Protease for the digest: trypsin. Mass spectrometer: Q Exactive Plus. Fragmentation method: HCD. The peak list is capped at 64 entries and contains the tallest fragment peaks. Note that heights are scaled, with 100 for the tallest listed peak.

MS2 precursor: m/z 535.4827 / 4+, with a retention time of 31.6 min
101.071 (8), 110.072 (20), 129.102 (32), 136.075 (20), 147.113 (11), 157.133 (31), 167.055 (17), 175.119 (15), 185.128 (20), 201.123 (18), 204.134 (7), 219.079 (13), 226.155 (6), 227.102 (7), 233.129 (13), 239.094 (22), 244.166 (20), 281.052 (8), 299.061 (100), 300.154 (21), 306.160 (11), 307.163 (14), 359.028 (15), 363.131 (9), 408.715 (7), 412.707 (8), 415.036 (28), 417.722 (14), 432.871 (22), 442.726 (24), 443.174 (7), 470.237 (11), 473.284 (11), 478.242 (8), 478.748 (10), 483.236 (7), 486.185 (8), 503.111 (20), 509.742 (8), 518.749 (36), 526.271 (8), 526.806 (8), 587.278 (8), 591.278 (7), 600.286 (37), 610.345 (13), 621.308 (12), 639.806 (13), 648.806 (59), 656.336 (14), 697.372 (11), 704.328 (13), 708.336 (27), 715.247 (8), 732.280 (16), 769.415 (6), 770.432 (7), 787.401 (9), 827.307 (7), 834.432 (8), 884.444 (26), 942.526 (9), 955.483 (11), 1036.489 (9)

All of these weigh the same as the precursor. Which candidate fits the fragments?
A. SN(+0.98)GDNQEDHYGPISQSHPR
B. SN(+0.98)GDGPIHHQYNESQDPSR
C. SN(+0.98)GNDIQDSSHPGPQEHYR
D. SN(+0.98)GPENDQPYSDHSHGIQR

D

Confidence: 0.90
Fragment assignments:
175.119: y1
473.284: y4
610.345: y5
697.372: y6
233.129: y6(3+)
834.432: y7
417.722: y7(2+)
1036.489: y9
518.749: y9(2+)
600.286: y10(2+)
648.806: y11(2+)
432.871: y11(3+)
486.185: b5
715.247: b7
408.715: y7-18(2+)
509.742: y9-18(2+)
591.278: y10-18(2+)
639.806: y11-18(2+)
704.328: y12-17(2+)
101.071: imm. Q
110.072: imm. H
136.075: imm. Y